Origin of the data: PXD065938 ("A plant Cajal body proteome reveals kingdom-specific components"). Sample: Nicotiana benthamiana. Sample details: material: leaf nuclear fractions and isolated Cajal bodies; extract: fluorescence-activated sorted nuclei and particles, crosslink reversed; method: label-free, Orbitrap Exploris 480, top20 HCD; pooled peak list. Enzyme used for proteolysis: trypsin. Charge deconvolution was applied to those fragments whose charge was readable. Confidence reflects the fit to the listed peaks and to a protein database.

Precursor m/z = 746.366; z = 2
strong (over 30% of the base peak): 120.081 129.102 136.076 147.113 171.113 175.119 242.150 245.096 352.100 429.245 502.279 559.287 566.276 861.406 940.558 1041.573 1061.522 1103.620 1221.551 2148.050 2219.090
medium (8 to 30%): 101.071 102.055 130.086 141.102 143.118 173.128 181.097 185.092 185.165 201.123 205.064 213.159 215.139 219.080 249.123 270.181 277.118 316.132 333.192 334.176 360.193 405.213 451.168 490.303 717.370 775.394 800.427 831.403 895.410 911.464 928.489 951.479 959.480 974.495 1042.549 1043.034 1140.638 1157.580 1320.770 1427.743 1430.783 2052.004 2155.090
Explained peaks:
147.113 y1
333.192 y2
559.287 y4
800.427 y6
928.489 y7
1041.573 y8
1140.638 y9
205.064 b2
352.100 b3
451.168 b4
129.102 y1-H2O
130.086 y1-NH3
911.464 y7-NH3
101.071 immonium Q
102.055 immonium E
Suggested sequence: GM(+15.99)M(+15.99)VIQQLPEWK, 0.90
PTMs: oxidation on M2 and oxidation on M3
Chemical formula: C66H106N16O19S2
Calculated monoisotopic mass: 1490.7262 Da
Share of listed intensity explained: 23%
Backbone bonds with an ion: 8 of 11
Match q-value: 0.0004
Order not shown by the fragments: G1-M2, Q7-L8, P9-E10